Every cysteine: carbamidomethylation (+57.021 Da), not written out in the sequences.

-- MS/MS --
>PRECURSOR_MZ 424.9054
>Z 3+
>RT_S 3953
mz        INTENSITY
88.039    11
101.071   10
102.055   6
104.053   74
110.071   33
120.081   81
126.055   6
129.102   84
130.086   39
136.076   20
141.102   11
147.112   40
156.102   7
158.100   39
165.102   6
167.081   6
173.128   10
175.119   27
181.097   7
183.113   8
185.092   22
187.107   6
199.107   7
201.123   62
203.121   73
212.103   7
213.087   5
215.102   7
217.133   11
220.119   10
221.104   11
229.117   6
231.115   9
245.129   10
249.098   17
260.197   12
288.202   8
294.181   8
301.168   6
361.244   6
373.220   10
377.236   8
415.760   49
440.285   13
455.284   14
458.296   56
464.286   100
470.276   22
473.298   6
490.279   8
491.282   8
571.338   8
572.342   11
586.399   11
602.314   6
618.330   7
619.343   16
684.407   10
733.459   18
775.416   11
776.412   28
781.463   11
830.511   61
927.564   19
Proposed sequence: MVDPPFKPTIK (very strong)
Mods: none
Formula: C60H97N13O15S
Calculated mass: 1271.6948 Da
Error: -0.3 ppm
Matched intensity: 66%
Cleavages seen: 9 of 10
Species: Mytilus edulis
Precursor neutral mass: 1271.694 Da
Residues the ladder does not order: F6-K7
Fragment annotation: [(464.286, "y8(2+)"), (129.102, "y1-H2O"), (120.081, "immonium F"), (104.053, "immonium M"), (203.121, "a2"), (830.511, "y7"), (458.296, "y4"), (415.760, "y7(2+)"), (147.112, "y1"), (130.086, "y1-NH3"), (470.276, "internal PPFK"), (185.092, "internal DP-CO"), (927.564, "y8"), (733.459, "y6"), (455.284, "y8-H2O(2+)"), (440.285, "y4-H2O"), (260.197, "y2"), (88.039, "immonium D"), (217.133, "internal PF-CO"), (245.129, "internal PF"), (684.407, "internal PFKPTI"), (373.220, "internal PFK"), (231.115, "b2"), (571.338, "y10(2+)"), (215.102, "internal VD"), (181.097, "internal PT-H2O"), (199.107, "internal PT"), (187.107, "internal VD-CO"), (361.244, "y3"), (213.087, "internal DP")]

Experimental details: Taxon: Mytilus edulis. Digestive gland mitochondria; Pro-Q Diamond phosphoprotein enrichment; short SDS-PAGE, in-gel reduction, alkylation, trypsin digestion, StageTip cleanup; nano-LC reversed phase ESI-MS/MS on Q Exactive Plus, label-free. Conditions of this sample: material: digestive gland mitochondria; extract: phosphoprotein enrichment; treatment: hypoxia-reoxygenation (10 min anoxia, 15 min reoxygenation). The peptides come from proteins digested with trypsin.